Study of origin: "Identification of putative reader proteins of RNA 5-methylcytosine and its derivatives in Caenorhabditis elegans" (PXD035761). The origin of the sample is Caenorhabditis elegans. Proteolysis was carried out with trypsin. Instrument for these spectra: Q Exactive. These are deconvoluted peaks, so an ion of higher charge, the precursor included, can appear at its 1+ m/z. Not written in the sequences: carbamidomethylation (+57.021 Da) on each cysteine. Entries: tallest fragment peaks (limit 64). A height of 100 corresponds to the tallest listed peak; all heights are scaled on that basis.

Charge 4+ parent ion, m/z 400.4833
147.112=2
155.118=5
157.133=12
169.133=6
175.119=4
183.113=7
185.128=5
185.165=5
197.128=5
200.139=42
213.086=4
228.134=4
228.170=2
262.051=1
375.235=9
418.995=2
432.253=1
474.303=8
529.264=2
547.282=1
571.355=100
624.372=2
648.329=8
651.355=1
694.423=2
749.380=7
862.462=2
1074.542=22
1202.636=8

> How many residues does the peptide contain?
The peptide is 14 residues long.

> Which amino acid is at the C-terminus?
K, lysine.

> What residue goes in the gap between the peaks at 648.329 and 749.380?
Gap of 101.051 observed, consistent with residue mass 101.048 for threonine (T).

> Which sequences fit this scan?
1) LALVKPDITTDREK (confident)

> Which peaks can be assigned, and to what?
147.112 -> y1, 157.133 -> a2, 185.128 -> b2, 432.253 -> y3, 547.282 -> y4, 648.329 -> y5, 651.355 -> y11²⁺, 749.380 -> y6, 862.462 -> y7, 1074.542 -> y9, 1202.636 -> y10